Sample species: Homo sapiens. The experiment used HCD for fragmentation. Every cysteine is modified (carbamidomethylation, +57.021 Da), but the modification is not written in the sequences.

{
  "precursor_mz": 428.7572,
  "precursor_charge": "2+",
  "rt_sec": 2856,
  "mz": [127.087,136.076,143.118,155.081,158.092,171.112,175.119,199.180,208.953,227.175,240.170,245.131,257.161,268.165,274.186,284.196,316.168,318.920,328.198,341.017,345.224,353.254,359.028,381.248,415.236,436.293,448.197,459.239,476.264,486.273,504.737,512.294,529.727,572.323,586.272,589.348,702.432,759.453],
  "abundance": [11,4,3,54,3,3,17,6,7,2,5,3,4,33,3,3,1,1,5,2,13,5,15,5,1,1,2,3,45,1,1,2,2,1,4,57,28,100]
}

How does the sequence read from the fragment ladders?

With a charge of 2+, the precursor at m/z 428.7572 amounts to 855.500 Da as a neutral molecule.

y series, reading in from the C-terminus, initial value water plus a proton (19.018):
y1 175.119: +156.101 = R
y2 274.186: +99.067 = V
y3 345.224: +71.038 = A
y4 476.264: +131.040 = M
y5 589.348: +113.084 = L/I
y6 702.432: +113.084 = L/I
y7 759.453: +57.021 = G
Remainder from the last y ion to MH+: 97.05 = P

b fragments, read from the N-terminus, starting with one proton (1.007):
b2 155.081: +154.074 = a gap that may be G + P (this step gives no order)
b3 268.165: +113.084 = L/I
b4 381.248: +113.083 = L/I
b5 512.294: +131.046 = M
(MH+ - H2O) less the final b ion: 326.20 = a stretch of undetermined residues

The spectrum is assigned to PGLLMAVR, calculated mass 855.500 Da. Note that the steps do not separate L from I.

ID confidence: 99%
Fragment matches: 175.119 = y1, 274.186 = y2, 345.224 = y3, 476.264 = y4, 589.348 = y5, 702.432 = y6, 759.453 = y7, 155.081 = b2, 268.165 = b3, 381.248 = b4, 512.294 = b5, 158.092 = y1-NH3, 257.161 = y2-NH3, 328.198 = y3-NH3, 459.239 = y4-NH3, 572.323 = y5-NH3, 127.087 = a2, 240.170 = a3, 353.254 = a4, 143.118 = int(GL-CO), 171.112 = int(GL), 199.180 = int(LL-CO), 227.175 = int(LL), 245.131 = int(LM), 284.196 = int(GLL), 316.168 = int(LMA), 415.236 = int(GLLM)